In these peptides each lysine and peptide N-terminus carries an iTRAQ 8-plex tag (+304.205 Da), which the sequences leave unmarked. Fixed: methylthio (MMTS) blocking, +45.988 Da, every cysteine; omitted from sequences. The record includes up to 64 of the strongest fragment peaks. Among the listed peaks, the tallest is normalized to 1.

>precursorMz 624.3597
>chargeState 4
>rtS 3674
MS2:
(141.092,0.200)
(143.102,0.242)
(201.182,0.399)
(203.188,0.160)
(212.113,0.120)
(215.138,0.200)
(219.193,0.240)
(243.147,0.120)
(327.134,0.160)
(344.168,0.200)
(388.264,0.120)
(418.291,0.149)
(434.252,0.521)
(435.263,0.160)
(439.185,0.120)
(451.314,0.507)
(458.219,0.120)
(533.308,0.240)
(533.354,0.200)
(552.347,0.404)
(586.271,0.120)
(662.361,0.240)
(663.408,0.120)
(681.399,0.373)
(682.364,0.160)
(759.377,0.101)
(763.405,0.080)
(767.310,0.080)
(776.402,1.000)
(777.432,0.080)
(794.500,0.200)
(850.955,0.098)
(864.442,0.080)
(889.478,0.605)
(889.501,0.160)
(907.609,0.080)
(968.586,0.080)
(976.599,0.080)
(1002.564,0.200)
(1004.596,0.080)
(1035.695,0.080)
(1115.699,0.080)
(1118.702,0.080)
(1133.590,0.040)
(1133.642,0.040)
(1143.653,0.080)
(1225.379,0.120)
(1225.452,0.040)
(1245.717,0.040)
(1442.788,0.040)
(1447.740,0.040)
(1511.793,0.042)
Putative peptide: EVENLILENTQLLETK (prob. 99%)
Mods: only the fixed ones | Molecular formula: C96[13C]14H188N26[15N]2O36 | Bonds covered: 8 of 15 | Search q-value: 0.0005 | Protein: C-Jun-amino-terminal kinase-interacting protein 4 (SPAG9, O60271) | Taxon: Homo sapiens | Observed mass: 2493.410 Da | Residues the ladder does not order: V2-E3, L7-L12, E14-T15
Matched peaks: 776.40: b4; 434.25: b1; 451.31: y1; 681.40: y3; 662.36: b3; 794.50: y4; 1002.56: b6; 889.50: b5; 458.22: internal LENT; 759.38: b4-NH3

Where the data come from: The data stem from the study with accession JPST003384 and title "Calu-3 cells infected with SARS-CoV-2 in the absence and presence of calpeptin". Species: Homo sapiens. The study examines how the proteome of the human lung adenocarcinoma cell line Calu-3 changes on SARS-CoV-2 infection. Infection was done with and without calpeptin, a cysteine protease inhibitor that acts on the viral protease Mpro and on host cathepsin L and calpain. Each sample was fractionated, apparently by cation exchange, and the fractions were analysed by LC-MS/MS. Experimental condition: strain: Calu-3; material: cells. Digestion protease: trypsin. Instrument used: TripleTOF 5600.